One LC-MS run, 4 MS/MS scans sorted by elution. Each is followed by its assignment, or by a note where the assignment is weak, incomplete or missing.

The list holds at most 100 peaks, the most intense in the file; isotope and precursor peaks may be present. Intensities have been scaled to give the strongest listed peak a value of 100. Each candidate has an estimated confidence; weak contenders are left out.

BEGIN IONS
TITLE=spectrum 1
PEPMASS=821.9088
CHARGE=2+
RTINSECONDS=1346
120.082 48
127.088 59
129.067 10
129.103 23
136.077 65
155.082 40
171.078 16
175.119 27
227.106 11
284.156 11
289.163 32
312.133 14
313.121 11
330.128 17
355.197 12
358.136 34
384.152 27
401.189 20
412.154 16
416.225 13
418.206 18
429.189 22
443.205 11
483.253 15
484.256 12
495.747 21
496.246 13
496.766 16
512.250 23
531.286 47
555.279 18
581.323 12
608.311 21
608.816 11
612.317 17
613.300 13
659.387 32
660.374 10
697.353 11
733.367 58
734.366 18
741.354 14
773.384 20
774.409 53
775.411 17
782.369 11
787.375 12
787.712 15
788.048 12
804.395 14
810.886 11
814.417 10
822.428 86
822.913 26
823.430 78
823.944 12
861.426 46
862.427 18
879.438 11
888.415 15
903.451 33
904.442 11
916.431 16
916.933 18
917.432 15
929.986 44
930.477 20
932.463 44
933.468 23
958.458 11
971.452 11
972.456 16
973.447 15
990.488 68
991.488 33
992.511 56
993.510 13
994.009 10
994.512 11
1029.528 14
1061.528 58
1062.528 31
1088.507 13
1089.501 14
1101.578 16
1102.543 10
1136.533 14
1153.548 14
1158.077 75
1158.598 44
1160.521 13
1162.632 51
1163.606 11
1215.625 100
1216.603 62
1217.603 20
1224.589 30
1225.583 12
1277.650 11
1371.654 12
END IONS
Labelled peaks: no ion series assigned
Ranking: unknown

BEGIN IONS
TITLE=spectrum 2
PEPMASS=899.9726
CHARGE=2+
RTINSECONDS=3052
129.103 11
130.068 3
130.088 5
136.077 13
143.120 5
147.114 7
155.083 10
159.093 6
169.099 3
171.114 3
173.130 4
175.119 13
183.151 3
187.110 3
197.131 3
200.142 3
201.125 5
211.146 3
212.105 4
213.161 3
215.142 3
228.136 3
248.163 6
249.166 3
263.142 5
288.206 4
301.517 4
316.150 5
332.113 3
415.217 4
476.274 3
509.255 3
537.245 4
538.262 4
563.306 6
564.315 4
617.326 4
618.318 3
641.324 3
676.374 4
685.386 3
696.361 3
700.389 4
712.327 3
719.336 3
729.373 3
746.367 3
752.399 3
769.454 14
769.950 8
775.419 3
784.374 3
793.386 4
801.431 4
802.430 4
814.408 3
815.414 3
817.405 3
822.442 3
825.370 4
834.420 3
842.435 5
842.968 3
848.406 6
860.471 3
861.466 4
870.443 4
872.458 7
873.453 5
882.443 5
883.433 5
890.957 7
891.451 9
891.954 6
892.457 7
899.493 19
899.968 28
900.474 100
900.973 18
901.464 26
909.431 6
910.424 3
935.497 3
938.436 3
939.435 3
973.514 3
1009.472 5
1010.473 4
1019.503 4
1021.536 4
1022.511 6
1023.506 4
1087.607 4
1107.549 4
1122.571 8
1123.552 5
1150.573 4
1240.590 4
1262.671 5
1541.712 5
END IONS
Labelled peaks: no ion series assigned
Ranking: unidentified

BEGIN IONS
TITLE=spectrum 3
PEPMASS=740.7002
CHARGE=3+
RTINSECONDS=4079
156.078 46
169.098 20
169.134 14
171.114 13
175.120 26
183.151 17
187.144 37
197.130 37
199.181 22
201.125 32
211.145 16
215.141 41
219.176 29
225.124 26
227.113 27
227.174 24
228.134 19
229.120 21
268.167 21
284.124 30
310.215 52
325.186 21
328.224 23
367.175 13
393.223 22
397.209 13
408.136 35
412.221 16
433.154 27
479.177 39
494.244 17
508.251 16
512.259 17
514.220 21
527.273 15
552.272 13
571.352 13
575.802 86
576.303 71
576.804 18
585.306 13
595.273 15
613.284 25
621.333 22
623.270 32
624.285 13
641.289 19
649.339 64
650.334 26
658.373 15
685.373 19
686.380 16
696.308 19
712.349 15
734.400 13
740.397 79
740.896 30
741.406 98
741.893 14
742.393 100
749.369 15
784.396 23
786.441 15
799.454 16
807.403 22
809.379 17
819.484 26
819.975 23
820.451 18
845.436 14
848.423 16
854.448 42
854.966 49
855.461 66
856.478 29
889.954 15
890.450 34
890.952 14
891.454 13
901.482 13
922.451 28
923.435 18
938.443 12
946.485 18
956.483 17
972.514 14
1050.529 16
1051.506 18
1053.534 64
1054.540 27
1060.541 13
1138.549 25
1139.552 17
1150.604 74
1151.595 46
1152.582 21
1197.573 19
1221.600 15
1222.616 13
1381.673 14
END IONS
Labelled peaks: no ion series assigned
Ranking: unassigned

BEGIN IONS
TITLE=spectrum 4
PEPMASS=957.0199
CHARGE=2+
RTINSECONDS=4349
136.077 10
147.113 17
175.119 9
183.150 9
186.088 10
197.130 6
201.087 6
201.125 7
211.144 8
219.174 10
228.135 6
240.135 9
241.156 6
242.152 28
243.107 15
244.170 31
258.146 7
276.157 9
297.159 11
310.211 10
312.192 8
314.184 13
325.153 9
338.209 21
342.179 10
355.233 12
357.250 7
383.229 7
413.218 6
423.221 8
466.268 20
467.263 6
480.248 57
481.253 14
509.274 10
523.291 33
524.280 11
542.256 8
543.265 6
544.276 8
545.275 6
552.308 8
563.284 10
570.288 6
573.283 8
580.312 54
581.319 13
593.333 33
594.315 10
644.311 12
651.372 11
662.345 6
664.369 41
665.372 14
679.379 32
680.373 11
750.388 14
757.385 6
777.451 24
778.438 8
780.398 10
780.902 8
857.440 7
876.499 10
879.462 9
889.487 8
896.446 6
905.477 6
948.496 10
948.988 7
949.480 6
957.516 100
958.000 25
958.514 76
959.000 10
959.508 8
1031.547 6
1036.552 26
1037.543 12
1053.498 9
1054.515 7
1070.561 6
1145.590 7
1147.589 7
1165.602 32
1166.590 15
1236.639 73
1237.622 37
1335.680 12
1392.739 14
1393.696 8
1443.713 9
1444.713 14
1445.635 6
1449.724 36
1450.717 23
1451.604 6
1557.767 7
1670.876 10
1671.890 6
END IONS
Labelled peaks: no ion series assigned
Ranking: no reliable match

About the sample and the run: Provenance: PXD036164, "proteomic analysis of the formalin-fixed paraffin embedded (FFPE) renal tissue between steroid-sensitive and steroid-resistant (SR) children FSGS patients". Source species: Homo sapiens. Experimental condition: material: kidney biopsy, formalin-fixed paraffin-embedded; clinical group: focal segmental glomerulosclerosis (children). The protease used was trypsin. Note that the data were acquired on Q Exactive HF with HCD fragmentation.